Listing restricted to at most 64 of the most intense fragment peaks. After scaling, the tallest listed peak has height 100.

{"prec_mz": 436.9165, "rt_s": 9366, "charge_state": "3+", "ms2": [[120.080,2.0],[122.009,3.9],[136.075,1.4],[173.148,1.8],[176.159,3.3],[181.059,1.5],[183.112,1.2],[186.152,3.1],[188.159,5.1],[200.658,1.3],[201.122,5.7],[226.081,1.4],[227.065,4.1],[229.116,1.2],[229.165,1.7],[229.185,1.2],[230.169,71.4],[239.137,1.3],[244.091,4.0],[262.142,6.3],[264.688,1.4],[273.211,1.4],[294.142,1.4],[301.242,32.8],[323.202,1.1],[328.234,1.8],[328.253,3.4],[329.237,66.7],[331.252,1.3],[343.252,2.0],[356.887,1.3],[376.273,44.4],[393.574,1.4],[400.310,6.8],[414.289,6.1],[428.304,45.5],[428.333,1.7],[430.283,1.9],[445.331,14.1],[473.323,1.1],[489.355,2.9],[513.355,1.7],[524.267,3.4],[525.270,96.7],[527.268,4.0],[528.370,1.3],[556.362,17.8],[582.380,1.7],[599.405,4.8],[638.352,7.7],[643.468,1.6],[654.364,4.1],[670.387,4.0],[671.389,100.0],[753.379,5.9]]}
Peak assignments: internal DL-CO 201.122, internal DL 229.116, cleaved tag 230.169, internal QD 244.091, a1 301.242, b1 329.237, y1 376.273, a2 400.310, b2 428.304, y2 525.270, a3 528.370, b3 556.362, y3 638.352, b4-NH3 654.364, b4 671.389, y4 753.379
Candidate: [+229.1629]-VVQDLC[+45.9877]K[+229.1629], probability 98%
Monoisotopic mass: 1307.7347 Da | Explained intensity: 83% | Cleavages seen: 6 of 6 | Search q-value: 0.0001 | Observed mass: 1307.728 Da

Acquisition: Organisms in this study: Mus musculus and Rattus norvegicus. Digestion was done with trypsin. Spectrometer: Q Exactive HF.